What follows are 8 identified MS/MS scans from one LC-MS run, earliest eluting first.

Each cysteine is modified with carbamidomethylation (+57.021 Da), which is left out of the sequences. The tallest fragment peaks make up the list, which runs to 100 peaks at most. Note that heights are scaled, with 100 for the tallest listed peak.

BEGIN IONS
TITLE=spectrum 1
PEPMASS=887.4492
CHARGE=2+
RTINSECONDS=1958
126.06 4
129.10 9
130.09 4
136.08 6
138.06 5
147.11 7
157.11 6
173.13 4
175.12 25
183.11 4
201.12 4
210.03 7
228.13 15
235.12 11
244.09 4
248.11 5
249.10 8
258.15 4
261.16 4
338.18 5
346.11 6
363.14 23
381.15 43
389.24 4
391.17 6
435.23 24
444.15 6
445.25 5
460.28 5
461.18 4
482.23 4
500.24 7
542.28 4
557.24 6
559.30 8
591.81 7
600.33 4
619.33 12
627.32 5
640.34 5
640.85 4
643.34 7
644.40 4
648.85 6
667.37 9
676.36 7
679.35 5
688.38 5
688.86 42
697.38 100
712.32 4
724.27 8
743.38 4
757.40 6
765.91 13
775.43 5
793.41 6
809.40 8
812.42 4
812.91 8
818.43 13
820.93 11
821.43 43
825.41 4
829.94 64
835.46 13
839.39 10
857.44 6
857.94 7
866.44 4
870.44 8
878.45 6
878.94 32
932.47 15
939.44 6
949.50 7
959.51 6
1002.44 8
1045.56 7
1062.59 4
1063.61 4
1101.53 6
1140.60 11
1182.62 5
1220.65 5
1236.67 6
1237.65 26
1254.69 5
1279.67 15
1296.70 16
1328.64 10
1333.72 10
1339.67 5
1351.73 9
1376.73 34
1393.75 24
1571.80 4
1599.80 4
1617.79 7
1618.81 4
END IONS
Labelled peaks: y(1) 175.12; y(2) 338.18; y(3) 435.23; y(6) 835.46; y(7) 949.50; y(8) 1062.59; y(9)^2 600.33; y(10) 1296.70; y(10)^2 648.85; y(11) 1393.75; y(11)^2 697.38; y(12)^2 765.91; y(13)^2 829.94; b(2) 244.09; b(3) 381.15; b(6) 712.32; b(7) 825.41; b(8) 939.44; b(11) 1339.67; b(13) 1599.80; y(1)-H2O 157.11; y(6)-NH3 818.43; y(7)-NH3 932.47; y(8)-NH3 1045.56; y(9)-NH3 1182.62; y(9)-NH3^2 591.81; y(10)-NH3 1279.67; y(10)-NH3^2 640.34; y(11)-NH3 1376.73; y(11)-NH3^2 688.86; y(12)-NH3^2 757.40; y(13)-NH3^2 821.43; b(3)-H2O 363.14; b(4)-NH3 461.18; p-H2O^2 878.45; p-NH3^2 878.94; int. LN 228.13; int. HP 235.12; int. PPHLN 559.30; Imm-Y 136.08
Top candidate: DQHPPHLNPFRPYR (confidence 0.99)
Modifications: none
Bonds covered: 11 of 13
Precursor neutral mass: 1772.884 Da

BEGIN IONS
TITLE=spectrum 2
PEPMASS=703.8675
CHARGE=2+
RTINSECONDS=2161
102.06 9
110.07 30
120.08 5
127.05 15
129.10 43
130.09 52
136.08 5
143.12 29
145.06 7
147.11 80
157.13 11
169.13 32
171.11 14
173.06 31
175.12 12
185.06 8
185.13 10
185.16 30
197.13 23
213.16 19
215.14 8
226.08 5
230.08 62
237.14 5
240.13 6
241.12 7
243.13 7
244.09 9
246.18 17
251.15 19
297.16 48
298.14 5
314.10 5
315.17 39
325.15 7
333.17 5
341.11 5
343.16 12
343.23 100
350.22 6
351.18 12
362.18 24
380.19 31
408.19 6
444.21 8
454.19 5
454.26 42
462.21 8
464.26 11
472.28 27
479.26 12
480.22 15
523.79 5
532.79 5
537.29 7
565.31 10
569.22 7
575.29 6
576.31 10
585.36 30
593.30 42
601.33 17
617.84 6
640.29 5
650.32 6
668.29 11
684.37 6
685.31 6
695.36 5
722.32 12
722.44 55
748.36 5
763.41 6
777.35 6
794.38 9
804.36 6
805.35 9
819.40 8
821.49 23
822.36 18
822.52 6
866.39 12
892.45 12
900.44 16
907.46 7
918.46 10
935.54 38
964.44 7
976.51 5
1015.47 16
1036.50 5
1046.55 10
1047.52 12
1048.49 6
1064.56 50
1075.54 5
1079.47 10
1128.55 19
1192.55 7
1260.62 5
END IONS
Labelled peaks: y(1) 147.11; y(2) 246.18; y(3) 343.23; y(4) 472.28; y(5) 585.36; y(7) 821.49; y(8) 935.54; y(9)^2 532.79; y(11)^2 617.84; b(2) 173.06; b(3) 230.08; b(4) 343.16; b(7) 685.31; b(8) 822.36; b(12) 1260.62; y(1)-H2O 129.10; y(1)-NH3 130.09; y(4)-H2O 454.26; y(9)-H2O 1046.55; y(9)-H2O^2 523.79; b(4)-H2O 325.15; b(5)-H2O 454.19; b(6)-NH3 569.22; b(7)-NH3 668.29; b(8)-H2O 804.36; b(8)-NH3 805.35; a(2) 145.06; a(4) 315.17; a(8) 794.38; p-NH3^2 695.36; int. GL-CO 143.12; int. PV-CO 169.13; int. GL 171.11; int. PV 197.13; int. LE-CO 215.14; int. EN-H2O 226.08; int. LE 243.13; int. EN 244.09; int. HL 251.15; int. VHL 350.22; int. NVH 351.18; int. HLE-H2O 362.18; int. HLE 380.19; int. NVHL 464.26; int. VHLE 479.26; int. ENVH 480.22; Imm-E 102.06; Imm-H 110.07
Top candidate: GDGLENVHLEPVK (confidence 0.99)
Modifications: none
Bonds covered: 11 of 12
Precursor neutral mass: 1405.720 Da
Probably mixed in: VIIDSEM[+15.9949]PLTDR/2 at m/z 702.86, with y(1) 175.12; b(2) 213.16; y(5) 601.33; y(6) 748.36; y(8) 964.44; y(9) 1079.47; y(10) 1192.55

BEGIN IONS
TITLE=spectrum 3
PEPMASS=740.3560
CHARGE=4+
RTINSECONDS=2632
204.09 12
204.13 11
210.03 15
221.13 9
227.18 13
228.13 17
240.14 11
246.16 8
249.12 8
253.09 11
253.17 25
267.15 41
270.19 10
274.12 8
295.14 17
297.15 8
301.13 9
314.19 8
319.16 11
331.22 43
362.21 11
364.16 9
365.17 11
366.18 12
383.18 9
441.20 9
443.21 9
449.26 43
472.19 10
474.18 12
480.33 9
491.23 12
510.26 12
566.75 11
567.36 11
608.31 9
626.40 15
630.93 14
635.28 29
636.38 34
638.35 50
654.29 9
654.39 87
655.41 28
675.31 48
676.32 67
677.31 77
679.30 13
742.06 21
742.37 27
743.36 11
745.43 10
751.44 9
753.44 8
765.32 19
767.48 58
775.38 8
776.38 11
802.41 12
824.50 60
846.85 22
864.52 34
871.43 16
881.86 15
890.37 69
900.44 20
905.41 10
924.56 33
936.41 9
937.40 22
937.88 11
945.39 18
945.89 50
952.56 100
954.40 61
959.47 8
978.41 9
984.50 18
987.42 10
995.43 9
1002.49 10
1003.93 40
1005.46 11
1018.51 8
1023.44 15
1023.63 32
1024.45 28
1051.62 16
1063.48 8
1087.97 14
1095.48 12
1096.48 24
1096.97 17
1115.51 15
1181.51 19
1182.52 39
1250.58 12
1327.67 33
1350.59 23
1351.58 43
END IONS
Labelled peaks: y(2) 331.22; y(8) 995.43; y(9)^2 566.75; y(10)^2 635.28; y(12)^2 765.32; y(13)^2 846.85; y(14)^2 890.37; y(15)^2 954.40; y(16)^2 1003.93; y(18)^2 1096.48; b(2) 270.19; b(4) 480.33; b(5) 567.36; b(6) 654.39; b(7) 767.48; b(8) 824.50; b(9) 952.56; b(10) 1051.62; y(2)-NH3 314.19; y(6)-NH3^2 366.18; y(8)-NH3 978.41; y(14)-NH3^2 881.86; y(15)-H2O^2 945.39; y(15)-NH3^2 945.89; y(18)-NH3^2 1087.97; b(2)-NH3 253.17; b(6)-H2O 636.38; a(6) 626.40; a(9) 924.56; a(10) 1023.63
Top candidate: IRPISSIGQVQSYMEHHCSNSTDRR (confidence 0.99)
Modifications: only the fixed ones
Bonds covered: 15 of 24
Precursor neutral mass: 2957.395 Da

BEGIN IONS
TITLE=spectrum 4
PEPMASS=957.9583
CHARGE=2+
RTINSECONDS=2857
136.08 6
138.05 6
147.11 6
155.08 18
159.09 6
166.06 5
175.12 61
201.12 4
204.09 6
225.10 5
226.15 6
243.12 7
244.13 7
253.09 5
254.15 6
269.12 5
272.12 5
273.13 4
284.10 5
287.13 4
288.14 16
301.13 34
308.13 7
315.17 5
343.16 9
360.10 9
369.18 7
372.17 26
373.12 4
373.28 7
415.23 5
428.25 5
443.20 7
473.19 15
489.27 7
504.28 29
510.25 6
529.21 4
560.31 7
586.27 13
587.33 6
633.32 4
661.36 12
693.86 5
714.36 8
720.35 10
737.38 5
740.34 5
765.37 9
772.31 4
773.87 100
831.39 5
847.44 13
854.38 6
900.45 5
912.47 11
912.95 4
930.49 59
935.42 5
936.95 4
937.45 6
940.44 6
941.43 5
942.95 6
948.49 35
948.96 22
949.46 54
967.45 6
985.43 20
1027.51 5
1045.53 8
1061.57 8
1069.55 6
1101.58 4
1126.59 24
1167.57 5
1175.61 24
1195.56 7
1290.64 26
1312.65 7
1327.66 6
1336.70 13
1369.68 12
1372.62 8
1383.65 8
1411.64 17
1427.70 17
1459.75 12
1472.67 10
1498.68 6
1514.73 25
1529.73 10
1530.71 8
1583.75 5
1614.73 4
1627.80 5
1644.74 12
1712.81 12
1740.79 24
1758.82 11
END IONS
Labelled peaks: y(1) 175.12; y(4) 504.28; y(5) 633.32; y(6) 720.35; y(8) 930.49; y(12)^2 693.86; y(13)^2 773.87; y(14)^2 831.39; b(2) 155.08; b(3) 254.15; b(4) 369.18; b(5) 529.21; b(7) 772.31; b(9) 985.43; b(11) 1195.56; b(13) 1411.64; b(14) 1498.68; b(16) 1740.79; y(2)-NH3 287.13; y(8)-H2O 912.47; y(9)-NH3 1069.55; y(10)-NH3 1126.59; y(11)-NH3 1312.65; y(12)-NH3 1369.68; y(13)-NH3 1529.73; y(13)-NH3^2 765.37; y(14)-NH3 1644.74; a(3) 226.15; a(11) 1167.57; a(13) 1383.65; a(16) 1712.81; p-H2O^2 948.96; p-NH3^2 949.46; int. IS 201.12; int. GWG 301.13; Imm-W 159.09
Top candidate: GPVDCGWGRPISESLER (confidence 0.99)
Modifications: only the fixed ones
Bonds covered: 11 of 16
Precursor neutral mass: 1913.902 Da
Probably mixed in: VGDAIPSVEVFEKEPGNK/2 at m/z 957.99, with y(1) 147.11; b(3) 272.12; b(4) 343.16; y(4) 415.23; y(13) 1459.75

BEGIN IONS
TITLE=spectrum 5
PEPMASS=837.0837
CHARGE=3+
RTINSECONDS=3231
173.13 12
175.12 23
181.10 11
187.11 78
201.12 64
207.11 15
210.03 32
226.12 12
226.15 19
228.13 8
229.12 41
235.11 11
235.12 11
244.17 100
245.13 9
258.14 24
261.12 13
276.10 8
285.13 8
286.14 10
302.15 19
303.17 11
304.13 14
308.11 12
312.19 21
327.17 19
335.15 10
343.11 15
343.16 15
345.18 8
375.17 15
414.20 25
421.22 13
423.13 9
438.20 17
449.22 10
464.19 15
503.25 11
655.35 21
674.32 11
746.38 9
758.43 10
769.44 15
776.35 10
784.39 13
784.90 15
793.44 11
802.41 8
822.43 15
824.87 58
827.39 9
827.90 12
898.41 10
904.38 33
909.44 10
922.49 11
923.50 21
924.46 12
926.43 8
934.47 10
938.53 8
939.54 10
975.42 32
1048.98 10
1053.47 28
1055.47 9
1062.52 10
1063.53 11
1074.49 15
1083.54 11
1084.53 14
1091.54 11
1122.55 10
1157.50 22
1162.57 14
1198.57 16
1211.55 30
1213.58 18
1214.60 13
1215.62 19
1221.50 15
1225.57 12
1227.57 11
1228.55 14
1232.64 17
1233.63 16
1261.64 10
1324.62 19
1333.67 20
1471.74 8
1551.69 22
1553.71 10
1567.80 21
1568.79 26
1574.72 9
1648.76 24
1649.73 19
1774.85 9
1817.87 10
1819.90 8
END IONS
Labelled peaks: y(2) 244.17; y(8) 934.47; y(9) 1062.52; y(11) 1232.64; y(12) 1333.67; y(14) 1567.80; y(14)^2 784.39; y(15)^2 827.90; y(16) 1817.87; y(16)^2 909.44; b(2) 187.11; b(3) 258.14; b(4) 345.18; y(2)-H2O 226.15; y(11)-H2O 1214.60; y(11)-NH3 1215.62; b(4)-H2O 327.17; b(9)-H2O 924.46; y(9) 13C 1063.53; y(14) 13C 1568.79
Top candidate: SVASFSIYSPHTGIQEYQNGVPK (confidence 0.99)
Modifications: none
Bonds covered: 11 of 22
Precursor neutral mass: 2508.229 Da

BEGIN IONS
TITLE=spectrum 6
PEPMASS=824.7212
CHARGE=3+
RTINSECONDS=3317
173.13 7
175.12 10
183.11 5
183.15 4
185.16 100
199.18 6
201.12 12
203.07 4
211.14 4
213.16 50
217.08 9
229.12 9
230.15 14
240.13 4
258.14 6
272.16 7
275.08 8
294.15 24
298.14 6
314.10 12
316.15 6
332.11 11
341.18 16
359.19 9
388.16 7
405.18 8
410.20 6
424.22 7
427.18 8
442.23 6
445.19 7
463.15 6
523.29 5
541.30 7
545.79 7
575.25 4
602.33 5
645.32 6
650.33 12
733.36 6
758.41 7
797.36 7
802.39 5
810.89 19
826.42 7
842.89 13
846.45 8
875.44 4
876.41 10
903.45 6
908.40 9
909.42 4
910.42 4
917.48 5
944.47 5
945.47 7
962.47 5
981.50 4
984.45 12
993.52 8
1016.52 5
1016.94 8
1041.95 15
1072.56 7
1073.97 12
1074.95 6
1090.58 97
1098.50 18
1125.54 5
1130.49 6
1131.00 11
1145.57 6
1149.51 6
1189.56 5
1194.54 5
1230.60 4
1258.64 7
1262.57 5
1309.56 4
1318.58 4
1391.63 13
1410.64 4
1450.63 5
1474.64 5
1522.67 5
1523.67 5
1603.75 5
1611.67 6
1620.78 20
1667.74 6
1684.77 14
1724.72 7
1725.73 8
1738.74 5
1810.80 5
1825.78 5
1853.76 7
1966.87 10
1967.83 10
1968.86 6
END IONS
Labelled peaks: y(2) 294.15; y(5) 650.33; y(11) 1474.64; y(13) 1684.77; y(13)^2 842.89; y(14)^2 908.40; y(17)^2 1073.97; y(18)^2 1130.49; b(2) 213.16; y(2)-CH4SO 230.15; y(3)-CH4SO 359.19; y(3)-H2O 405.18; y(7)-CH4SO 909.42; y(11)-CH4SO 1410.64; y(13)-CH4SO 1620.78; y(13)-NH3 1667.74; y(13)-CH4SO^2 810.89; y(14)-CH4SO^2 876.41; y(17)-CH4SO^2 1041.95; y(18)-CH4SO^2 1098.50; a(2) 185.16; int. IDS-H2O 298.14; int. DSE-H2O 314.10; int. IDS 316.15; int. DSE 332.11; int. CNL 388.16; int. IDSE 445.19; int. DSEM 463.15; y(7)-CH4SO 13C 910.42; y(18)^2 13C 1131.00
Top candidate: VIIDSEMPLTDREYCNLEM[+15.9949]K (confidence 0.90)
Modifications: oxidation on M19
Bonds covered: 7 of 19
Source protein: Inactive ribonuclease-like protein 9 (JEQ12_017984, A0A836D054)
Species: Ovis aries
Precursor neutral mass: 2471.142 Da

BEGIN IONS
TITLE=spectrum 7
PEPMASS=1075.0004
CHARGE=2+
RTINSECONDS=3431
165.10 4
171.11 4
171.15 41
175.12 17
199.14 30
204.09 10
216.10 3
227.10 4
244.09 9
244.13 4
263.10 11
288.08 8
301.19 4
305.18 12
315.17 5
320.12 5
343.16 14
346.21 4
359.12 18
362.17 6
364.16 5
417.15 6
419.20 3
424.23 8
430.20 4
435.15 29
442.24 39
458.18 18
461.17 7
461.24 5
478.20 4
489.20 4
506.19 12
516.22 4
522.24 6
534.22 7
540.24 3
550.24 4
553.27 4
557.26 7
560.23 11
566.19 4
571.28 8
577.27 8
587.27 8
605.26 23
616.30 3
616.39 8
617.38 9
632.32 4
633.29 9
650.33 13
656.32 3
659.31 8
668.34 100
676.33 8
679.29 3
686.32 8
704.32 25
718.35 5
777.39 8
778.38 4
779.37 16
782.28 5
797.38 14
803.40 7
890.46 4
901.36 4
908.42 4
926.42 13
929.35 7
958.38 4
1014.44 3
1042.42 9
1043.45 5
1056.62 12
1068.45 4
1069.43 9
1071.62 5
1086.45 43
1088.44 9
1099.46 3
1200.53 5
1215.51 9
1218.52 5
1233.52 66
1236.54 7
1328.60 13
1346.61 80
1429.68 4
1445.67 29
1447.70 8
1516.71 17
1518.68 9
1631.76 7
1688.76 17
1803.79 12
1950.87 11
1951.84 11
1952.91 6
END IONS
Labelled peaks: y(3) 305.18; y(4) 442.24; y(5) 571.28; y(6) 668.34; y(7) 797.38; y(8) 926.42; y(9) 1086.45; y(10) 1233.52; y(11) 1346.61; y(12) 1445.67; y(13) 1516.71; y(14) 1631.76; y(15) 1688.76; y(16) 1803.79; y(17) 1950.87; b(2) 199.14; b(3) 346.21; b(4) 461.24; b(6) 633.29; b(7) 704.32; b(8) 803.40; y(4)-H2O 424.23; y(5)-H2O 553.27; y(6)-H2O 650.33; y(7)-H2O 779.37; y(8)-H2O 908.42; y(9)-H2O 1068.45; y(9)-NH3 1069.43; y(10)-H2O 1215.51; y(11)-H2O 1328.60; b(7)-H2O 686.32; a(2) 171.15; a(7) 676.33; int. AV 171.11; int. EP 227.10; int. GDA 244.09; int. FD 263.10; int. DGD 288.08; int. FDG 320.12; int. GDAV 343.16; int. DGDA 359.12; int. VFD 362.17; int. PEH 364.16; int. VFDG 419.20; int. FDGD 435.15; int. LFCE 550.24; int. FCEE 566.19
Top candidate: VVFDGDAVLFCEEPEHGTK (confidence 0.99)
Modifications: only the fixed ones
Bonds covered: 15 of 18
Precursor neutral mass: 2147.986 Da

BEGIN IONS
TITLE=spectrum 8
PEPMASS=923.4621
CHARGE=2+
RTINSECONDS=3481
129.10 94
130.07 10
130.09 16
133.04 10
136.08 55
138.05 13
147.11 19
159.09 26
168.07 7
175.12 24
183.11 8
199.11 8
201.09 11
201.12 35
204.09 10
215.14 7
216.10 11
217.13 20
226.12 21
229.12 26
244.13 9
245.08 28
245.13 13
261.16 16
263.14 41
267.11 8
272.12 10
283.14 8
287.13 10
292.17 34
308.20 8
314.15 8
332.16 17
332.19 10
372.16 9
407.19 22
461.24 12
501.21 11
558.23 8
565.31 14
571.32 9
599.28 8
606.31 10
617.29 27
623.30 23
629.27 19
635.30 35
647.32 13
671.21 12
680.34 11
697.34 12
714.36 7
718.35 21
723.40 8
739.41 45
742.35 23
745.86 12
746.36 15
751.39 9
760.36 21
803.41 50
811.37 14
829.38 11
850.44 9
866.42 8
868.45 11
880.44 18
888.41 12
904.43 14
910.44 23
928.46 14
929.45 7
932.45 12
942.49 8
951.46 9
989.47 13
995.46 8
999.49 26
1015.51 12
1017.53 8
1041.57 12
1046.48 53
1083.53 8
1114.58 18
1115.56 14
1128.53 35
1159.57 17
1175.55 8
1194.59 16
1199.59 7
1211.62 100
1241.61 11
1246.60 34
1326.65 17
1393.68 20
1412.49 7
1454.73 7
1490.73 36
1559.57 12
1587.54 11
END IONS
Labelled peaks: y(1) 147.11; y(2) 261.16; y(3) 332.19; y(4) 461.24; y(5) 647.32; y(6) 718.35; y(7) 904.43; y(10) 1211.62; y(10)^2 606.31; y(11) 1326.65; b(2) 229.12; b(5) 635.30; b(8) 942.49; y(1)-H2O 129.10; y(1)-NH3 130.09; y(2)-NH3 244.13; y(10)-NH3 1194.59; b(5)-H2O 617.29; a(2) 201.12; int. PPL 308.20; int. YKD 407.19; int. PPLWA 565.31; Imm-Y 136.08; Imm-W 159.09
Top candidate: EVYKDPPLWAWEANK (confidence 0.99)
Modifications: none
Bonds covered: 10 of 14
Precursor neutral mass: 1844.910 Da
Probably mixed in: AYHEQLSVAEITNACFEPANQM[+15.9949]VK/3 at m/z 922.77, with b(3) 372.16; b(4) 501.21; b(5) 629.27; b(6) 742.35; y(7) 803.41; b(7) 829.38; b(8) 928.46; y(8) 932.45; b(9) 999.49; b(10) 1128.53; b(11) 1241.61

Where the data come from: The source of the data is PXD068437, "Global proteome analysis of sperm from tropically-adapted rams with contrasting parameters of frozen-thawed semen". The sample comes from Ovis aries. Label-free shotgun proteomics of sperm from tropically adapted hair rams classified as high or low semen freezability based on the loss of post-thaw motility. Each ram contributed two pooled sperm samples, from odd- and even-numbered collection days, each run in technical duplicate. The aim was to find proteins linked to sperm cryotolerance. Proteins were proteolysed with trypsin. Recorded on Q Exactive Plus.